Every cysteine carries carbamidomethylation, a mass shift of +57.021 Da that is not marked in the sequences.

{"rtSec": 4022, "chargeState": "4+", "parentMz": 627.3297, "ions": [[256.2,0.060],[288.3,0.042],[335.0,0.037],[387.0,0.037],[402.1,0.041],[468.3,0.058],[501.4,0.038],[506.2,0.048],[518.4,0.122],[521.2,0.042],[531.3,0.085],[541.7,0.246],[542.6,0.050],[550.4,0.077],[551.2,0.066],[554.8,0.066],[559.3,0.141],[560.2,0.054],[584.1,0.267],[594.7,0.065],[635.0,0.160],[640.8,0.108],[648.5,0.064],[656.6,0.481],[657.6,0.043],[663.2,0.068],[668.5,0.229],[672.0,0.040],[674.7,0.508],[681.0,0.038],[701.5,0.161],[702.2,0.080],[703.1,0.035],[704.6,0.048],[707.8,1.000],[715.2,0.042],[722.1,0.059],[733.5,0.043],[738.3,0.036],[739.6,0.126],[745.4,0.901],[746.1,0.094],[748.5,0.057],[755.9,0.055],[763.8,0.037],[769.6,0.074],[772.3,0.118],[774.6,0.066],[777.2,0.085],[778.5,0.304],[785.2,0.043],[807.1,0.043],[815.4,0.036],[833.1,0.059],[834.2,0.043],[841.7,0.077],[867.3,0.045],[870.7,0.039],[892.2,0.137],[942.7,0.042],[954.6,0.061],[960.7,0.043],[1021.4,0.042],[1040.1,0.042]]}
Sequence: SSVLVTHTELKPDQTTTHEVQR
Chance of being right: 99%
Also possible: none in contention
PTMs: none
Theoretical neutral mass: 2505.2823 Da
Precursor mass error: +2.9 ppm
Backbone bonds with an ion: 12 of 21
Protein: Dmx like 2 (DMXL2, F1MWB8)
Species: Bos taurus
Fragment matches: 518.4 [y13+++] | 531.3 [y4] | 635.0 [y16-H2O+++] | 640.8 [y16+++] | 656.6 [y11++] | 668.5 [y5] | 674.7 [y17+++] | 704.6 [b13++] | 707.8 [y18+++] | 745.4 [y19+++] | 769.6 [y6] | 772.3 [y20-H2O+++ or b21-H2O+++] | 777.2 [y13++] | 778.5 [y20+++ or b21+++] | 841.7 [y14++] | 892.2 [y15++] | 960.7 [y16++]

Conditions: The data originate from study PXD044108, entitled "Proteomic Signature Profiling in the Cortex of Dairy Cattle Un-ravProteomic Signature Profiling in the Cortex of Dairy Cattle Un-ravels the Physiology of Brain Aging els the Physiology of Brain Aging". This sample is of Bos taurus origin. The sample: material: brain cortex; health: healthy; treatment: adult (7-12 years). For digestion, trypsin was used. Spectra were acquired by CID fragmentation; the instrument was LTQ Orbitrap. Fragment m/z values are accurate only to about 0.5.